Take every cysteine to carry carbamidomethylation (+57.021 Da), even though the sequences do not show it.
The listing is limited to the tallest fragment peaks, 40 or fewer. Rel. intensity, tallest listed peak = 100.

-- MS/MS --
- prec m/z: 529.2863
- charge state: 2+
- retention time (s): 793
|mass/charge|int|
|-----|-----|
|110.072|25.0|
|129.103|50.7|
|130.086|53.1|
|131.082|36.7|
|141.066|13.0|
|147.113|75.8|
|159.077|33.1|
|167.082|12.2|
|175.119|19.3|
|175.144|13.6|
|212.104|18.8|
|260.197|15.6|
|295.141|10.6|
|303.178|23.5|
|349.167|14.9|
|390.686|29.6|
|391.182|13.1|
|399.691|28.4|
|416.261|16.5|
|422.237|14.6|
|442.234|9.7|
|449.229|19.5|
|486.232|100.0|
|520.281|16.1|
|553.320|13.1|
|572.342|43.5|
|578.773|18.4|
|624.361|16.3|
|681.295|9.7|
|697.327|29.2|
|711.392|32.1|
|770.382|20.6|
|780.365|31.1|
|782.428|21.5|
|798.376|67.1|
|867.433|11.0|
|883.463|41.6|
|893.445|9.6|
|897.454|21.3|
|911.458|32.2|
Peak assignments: y1 = 147.113 | y2 = 260.197 | y5 = 572.342 | y7++ = 422.237 | b4 = 486.232 | b6 = 697.327 | b6++ = 349.167 | b7 = 798.376 | b7++ = 399.691 | b8 = 911.458 | y1-H2O = 129.103 | y1-NH3 = 130.086 | b7-H2O = 780.365 | b7-H2O++ = 390.686 | b7-NH3++ = 391.182 | b8-H2O = 893.445 | a7 = 770.382 | a8 = 883.463 | precursor-H2O++ = 520.281 | PN internal = 212.104
First choice: VDRDPNTIK
Assignment confidence: 0.98
Elemental formula: C44H76N14O16; Cleavages seen: 5 of 8; Source protein: Possible conserved membrane protein (Rv2520c, I6XEI0)
Looks chimeric with: ASASNGSDDASAHIQR [z=3] - b2 = 159.077 | y1 = 175.119 | y2 = 303.178 | y3 = 416.261 | y4 = 553.320 | y5 = 624.361 | y6 = 711.392 | y7 = 782.428 | y8 = 897.454

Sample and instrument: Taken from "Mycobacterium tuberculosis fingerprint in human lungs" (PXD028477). Species listed for the study: Homo sapiens and Mycobacterium tuberculosis H37Rv. Cleavage enzyme: trypsin. The mass spectrometer was Q Exactive HF-X.